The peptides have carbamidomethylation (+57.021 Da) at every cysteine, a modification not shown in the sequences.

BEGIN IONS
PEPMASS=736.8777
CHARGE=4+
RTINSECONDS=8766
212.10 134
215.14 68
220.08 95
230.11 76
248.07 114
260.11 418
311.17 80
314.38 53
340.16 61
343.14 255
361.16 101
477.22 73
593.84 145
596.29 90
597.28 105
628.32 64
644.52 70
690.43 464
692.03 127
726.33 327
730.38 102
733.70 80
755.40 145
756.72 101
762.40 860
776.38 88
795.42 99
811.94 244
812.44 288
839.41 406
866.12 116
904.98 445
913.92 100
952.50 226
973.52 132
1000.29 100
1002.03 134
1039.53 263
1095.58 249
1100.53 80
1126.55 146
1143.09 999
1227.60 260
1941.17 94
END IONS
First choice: AQMQTVPNAGHWIHADRPQDFIAAIR via the M+1 peak (confidence 90%)
Elemental formula: C130H199N41O36S; Source protein: sn-1-specific diacylglycerol lipase ABHD11 (ABHD11, Q8NFV4); Position in protein: 277-302
Peak labels:
* 1143.09 = y20++
* 762.40 = y20+++
* 690.43 = y6
* 904.98 = y15++
* 260.11 = internal QM
* 812.44 = y14++ isotope
* 343.14 = internal MQT-H2O
* 811.94 = y14++
* 593.84 = y10++
* 755.40 = y13++
* 212.10 = internal PN
* 1002.03 = y17++
* 973.52 = y16++
* 692.03 = y18+++
* 361.16 = internal MQT
* 795.42 = y21+++
* 311.17 = internal VPN
* 230.11 = internal QT
* 477.22 = internal PNAGH

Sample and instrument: The specimen is from Homo sapiens. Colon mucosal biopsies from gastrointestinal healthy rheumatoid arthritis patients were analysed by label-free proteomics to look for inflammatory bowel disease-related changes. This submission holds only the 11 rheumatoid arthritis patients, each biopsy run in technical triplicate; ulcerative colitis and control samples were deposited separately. The sample: material: colon mucosa biopsy; clinical group: rheumatoid arthritis, gastrointestinal healthy; method: label-free LC-MS/MS, Q Exactive Plus, positive DDA. Proteins were digested with trypsin. The data were collected using HCD fragmentation.